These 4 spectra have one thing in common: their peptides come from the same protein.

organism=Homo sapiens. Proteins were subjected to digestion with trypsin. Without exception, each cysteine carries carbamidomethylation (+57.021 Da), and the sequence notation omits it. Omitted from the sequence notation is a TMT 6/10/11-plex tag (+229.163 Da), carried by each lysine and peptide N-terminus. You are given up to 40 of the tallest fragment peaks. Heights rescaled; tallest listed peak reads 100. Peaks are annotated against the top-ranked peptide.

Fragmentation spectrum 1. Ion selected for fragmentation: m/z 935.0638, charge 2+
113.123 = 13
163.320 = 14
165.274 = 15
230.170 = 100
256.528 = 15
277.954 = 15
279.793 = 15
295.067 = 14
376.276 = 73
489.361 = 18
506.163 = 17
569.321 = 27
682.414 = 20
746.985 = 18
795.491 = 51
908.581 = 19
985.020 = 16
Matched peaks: 230.17: cleaved tag, 376.28: y1, 795.49: b5, 569.32: b3, 682.41: b4, 908.58: b6, 489.36: y2
Rank 1: PQNLLINTEGAIK (prob. 0.99)

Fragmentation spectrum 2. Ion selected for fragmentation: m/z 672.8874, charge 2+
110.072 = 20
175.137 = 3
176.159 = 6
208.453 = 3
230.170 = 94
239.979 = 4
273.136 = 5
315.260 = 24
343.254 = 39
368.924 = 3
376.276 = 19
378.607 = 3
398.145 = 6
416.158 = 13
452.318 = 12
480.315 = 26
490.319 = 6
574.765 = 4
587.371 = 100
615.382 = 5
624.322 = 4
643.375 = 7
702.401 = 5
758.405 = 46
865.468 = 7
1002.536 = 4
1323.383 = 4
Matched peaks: 587.37: y3, 230.17: cleaved tag, 758.41: b4, 343.25: b1, 480.32: b2, 315.26: a1, 110.07: Imm-H, 376.28: y1, 416.16: HYD internal, 452.32: a2, 643.38: b3, 865.47: y5, 490.32: y2, 702.40: y4, 615.38: a3
Rank 1: LHYDPNK (prob. 0.99)

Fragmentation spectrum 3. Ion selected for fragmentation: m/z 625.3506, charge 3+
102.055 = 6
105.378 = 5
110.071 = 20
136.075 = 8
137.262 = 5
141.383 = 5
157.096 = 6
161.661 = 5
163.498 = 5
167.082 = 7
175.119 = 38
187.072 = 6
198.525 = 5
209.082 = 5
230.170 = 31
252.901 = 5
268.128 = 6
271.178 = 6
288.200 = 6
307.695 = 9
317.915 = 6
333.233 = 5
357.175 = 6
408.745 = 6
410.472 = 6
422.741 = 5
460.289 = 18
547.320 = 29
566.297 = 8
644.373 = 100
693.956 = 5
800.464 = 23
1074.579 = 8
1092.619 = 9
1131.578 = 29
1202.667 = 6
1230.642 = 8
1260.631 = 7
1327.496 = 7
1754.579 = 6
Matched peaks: 644.37: y6, 175.12: y1, 230.17: cleaved tag, 1131.58: b8, 547.32: y5, 800.46: y8, 460.29: y4, 307.70: b3^2, 566.30: b8^2, 157.10: GV internal, 357.18: PSTA internal, 102.06: Imm-E, 187.07: EG internal, 288.20: y2, 271.18: y2-NH3, 422.74: b5^2
Rank 1: RLDTETEGVPSTAIR (prob. 0.90)

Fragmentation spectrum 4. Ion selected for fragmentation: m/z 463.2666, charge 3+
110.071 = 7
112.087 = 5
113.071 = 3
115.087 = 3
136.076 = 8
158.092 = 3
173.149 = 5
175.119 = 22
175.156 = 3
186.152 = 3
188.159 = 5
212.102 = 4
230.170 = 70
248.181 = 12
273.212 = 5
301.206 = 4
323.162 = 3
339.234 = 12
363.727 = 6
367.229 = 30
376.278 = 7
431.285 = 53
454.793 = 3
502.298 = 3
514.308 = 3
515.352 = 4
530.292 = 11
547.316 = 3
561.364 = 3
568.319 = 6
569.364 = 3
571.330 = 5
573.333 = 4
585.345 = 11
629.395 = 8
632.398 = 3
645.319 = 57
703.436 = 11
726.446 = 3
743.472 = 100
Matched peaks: 743.47: y4, 230.17: cleaved tag, 645.32: b3, 367.23: b1, 175.12: y1, 339.23: a1, 530.29: b2, 136.08: Imm-Y, 629.40: y3-NH3, 110.07: Imm-H, 363.73: y4-NH3^2, 112.09: Imm-R-NH3, 212.10: PN internal, 515.35: y2-NH3, 502.30: a2, 323.16: b3^2, 158.09: y1-NH3, 569.36: PNK internal, 726.45: y4-NH3
Rank 1: HYDPNKR (prob. 0.85)

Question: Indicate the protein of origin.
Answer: Cyclin-dependent kinase 2 (CDK2, P24941).

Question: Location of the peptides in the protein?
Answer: RLDTETEGVPSTAIR (36-50), PQNLLINTEGAIK (130-142), LHYDPNK (267-273), HYDPNKR (268-274).

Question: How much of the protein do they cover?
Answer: The covered part amounts to 36 of 298 residues (12%).